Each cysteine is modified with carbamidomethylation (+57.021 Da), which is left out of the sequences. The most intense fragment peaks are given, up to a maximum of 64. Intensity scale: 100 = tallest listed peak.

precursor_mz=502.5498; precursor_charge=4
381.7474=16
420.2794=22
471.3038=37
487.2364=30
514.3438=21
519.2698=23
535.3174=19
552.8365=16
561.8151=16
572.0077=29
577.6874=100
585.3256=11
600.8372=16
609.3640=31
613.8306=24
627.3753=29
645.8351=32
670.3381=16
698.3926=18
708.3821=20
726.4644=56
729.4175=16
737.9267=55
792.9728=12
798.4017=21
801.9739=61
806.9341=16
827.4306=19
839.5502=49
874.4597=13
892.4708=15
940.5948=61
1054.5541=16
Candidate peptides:
- YIKKSGINYTIVRPGGLK | probable
Modifications: none
Theoretical neutral mass: 2006.1677 Da
Intensity explained: 51%
Backbone bonds with an ion: 7 of 17
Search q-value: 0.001
Protein's organism: Arabidopsis thaliana
Residues whose order the peaks leave open: Y1-I2, S5-I7, N8-Y9, V12-K18
Explained peaks:
| m/z | ion |
|---|---|
| 420.28 | y8++ |
| 577.69 | y16+++ |
| 600.84 | y11-NH3++ |
| 609.36 | y11++ |
| 726.46 | y7 |
| 729.42 | y14-NH3++ |
| 737.93 | y14++ |
| 792.97 | y15-H2O++ |
| 801.97 | y15++ |
| 839.55 | y8 |
| 940.59 | y9 |

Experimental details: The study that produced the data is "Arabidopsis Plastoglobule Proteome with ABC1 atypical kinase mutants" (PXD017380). Organism: Arabidopsis thaliana. Experimental condition: strain: Col-0; time: 2.5 weeks growth; medium: soil, 16 hour photoperiod. Proteins were proteolysed with trypsin. The peptides were measured on Q Exactive.